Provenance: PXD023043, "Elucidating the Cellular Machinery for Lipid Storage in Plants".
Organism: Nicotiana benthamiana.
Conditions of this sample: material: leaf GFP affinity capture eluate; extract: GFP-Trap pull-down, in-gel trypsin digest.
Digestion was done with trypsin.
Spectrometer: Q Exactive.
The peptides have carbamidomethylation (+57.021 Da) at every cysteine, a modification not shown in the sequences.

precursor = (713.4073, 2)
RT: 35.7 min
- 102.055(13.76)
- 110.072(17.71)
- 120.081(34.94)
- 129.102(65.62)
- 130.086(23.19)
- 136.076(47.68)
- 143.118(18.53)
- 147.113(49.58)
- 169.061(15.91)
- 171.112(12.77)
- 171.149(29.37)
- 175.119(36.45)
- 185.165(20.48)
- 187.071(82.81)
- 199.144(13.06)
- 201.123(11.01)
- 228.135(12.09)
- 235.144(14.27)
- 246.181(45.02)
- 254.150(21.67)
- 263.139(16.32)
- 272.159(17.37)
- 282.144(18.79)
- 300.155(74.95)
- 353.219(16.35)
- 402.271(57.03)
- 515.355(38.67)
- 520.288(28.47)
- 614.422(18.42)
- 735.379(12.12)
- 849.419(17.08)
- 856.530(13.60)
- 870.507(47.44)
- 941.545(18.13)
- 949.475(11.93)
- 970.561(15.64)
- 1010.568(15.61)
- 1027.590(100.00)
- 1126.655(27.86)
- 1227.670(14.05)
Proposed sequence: EGLVGNNQVIGVVK, probability 99%
Modifications: none
Error: +0.9 ppm
Share of listed intensity explained: 67%
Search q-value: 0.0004
Order taken from the database: E1-G2, N7-Q8, G11-V12
Matched peaks: 1027.590 [y10], 187.071 [b2], 300.155 [b3], 129.102 [y1-H2O], 402.271 [y4], 147.113 [y1], 246.181 [y2], 515.355 [y5], 171.149 [internal VV-CO], 1126.655 [y11], 130.086 [y1-NH3], 282.144 [b3-H2O], 143.118 [internal GL-CO], 614.422 [y6], 272.159 [a3], 169.061 [b2-H2O], 970.561 [y9], 1010.568 [y10-NH3], 102.055 [a1], 856.530 [y8], 199.144 [internal VV], 171.112 [internal GL], 228.135 [internal QV]